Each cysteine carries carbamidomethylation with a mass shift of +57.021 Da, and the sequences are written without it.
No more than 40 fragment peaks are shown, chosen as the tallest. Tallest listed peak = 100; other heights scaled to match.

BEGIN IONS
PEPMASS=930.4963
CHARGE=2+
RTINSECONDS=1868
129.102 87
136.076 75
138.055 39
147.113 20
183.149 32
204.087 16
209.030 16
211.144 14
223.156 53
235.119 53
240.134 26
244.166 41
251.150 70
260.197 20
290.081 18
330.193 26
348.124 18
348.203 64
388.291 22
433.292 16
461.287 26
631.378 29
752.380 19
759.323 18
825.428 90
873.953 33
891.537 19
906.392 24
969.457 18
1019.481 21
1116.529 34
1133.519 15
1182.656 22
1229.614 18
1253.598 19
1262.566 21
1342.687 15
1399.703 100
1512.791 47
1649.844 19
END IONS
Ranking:
#1 LPHLGCGYAFINEKLK [99%]
Mods: only the fixed ones | Calculated monoisotopic mass: 1858.9764 Da | Bond coverage: 12 of 15 | Measured neutral mass: 1858.978 Da
Peak labels:
y1-H2O 129.102
imm. Y 136.076
y1 147.113
a2 183.149
b2 211.144
int. HL-CO 223.156
int. PH 235.119
int. HL 251.150
y2 260.197
b3-H2O 330.193
b3 348.203
y3 388.291
a4 433.292
b4 461.287
y5 631.378
y14(2+) 825.428
y15(2+) 873.953
y7 891.537
b9 969.457
b10 1116.529
y10 1182.656
b11 1229.614
y11 1342.687
y12 1399.703
y13 1512.791
y14 1649.844

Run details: The sample material stems from Trichuris suis. The peptides result from digestion with trypsin. Spectrometer: Q Exactive.